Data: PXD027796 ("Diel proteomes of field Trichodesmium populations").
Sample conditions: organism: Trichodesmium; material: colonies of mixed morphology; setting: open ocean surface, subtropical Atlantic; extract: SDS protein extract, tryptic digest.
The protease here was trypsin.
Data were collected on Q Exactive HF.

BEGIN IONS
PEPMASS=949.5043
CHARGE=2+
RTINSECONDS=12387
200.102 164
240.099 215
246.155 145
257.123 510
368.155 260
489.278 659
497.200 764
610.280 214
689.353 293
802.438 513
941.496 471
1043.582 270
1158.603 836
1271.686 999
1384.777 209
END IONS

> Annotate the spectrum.
  489.278 y4
  689.353 y6
  802.438 y7
  1043.582 y9
  1158.603 y10
  1271.686 y11
  1384.777 y12
  257.123 b3
  240.099 b3-NH3
  368.155 b4-NH3
  497.200 b5-NH3
  610.280 b6-NH3
  200.102 internal AQ

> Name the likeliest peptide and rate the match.
QGAQEILDQILAEINRS (99%)

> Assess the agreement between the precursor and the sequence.
We calculate m/z 949.5025, so the error is +1.9 ppm.

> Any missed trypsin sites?
After R16; 1 in total.